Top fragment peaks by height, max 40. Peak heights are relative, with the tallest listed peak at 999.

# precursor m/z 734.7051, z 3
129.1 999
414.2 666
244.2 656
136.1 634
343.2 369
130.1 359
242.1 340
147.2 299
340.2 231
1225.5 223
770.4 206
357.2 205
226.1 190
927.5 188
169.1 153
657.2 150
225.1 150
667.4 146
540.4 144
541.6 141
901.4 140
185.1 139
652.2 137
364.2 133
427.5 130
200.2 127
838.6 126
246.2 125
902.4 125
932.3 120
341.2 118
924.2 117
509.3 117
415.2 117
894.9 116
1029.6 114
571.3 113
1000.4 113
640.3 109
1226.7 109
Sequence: TTHIDKWYQQMLQDPAVK
ID confidence: 99%
Mods: none; Calculated mass: 2201.0939 Da; Error: -0.2 ppm; Backbone bonds with an ion: 9 of 17; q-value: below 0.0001; Source protein: Glutathione S-transferase omega (MGC82327, Q6NRQ9); Species: Xenopus laevis; Order taken from the database: I4-Q9, Q13-D14, P15-A16
Peaks accounted for:
| m/z | ion |
|---|---|
| 129.1 | y1-H2O |
| 136.1 | immonium Y |
| 147.2 | y1 |
| 185.1 | b2-H2O |
| 246.2 | y2 |
| 340.2 | b3 |
| 414.2 | y4 |
| 415.2 | y4 isotope |
| 640.3 | y6-NH3 |
| 657.2 | y6 |
| 667.4 | y16^3 |
| 770.4 | y7 |
| 894.9 | b14^2 |
| 901.4 | y8 |
| 932.3 | y15^2 |
| 1000.4 | y16^2 |
| 1029.6 | y9 |

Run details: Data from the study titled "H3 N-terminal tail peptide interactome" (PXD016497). The sample material stems from Xenopus laevis. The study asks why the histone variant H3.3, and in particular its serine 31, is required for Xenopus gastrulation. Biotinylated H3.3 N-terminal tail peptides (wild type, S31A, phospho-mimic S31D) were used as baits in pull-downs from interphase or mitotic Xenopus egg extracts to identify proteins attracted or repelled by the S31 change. Sample conditions: material: egg extract; extract: biotinylated H3.3 N-terminal tail peptide pull-down, streptavidin beads. Protein digestion was performed with trypsin. For these measurements the instrument was Orbitrap Fusion and fragmentation was done by HCD. MS2 resolution: low (0.5 m/z tolerance).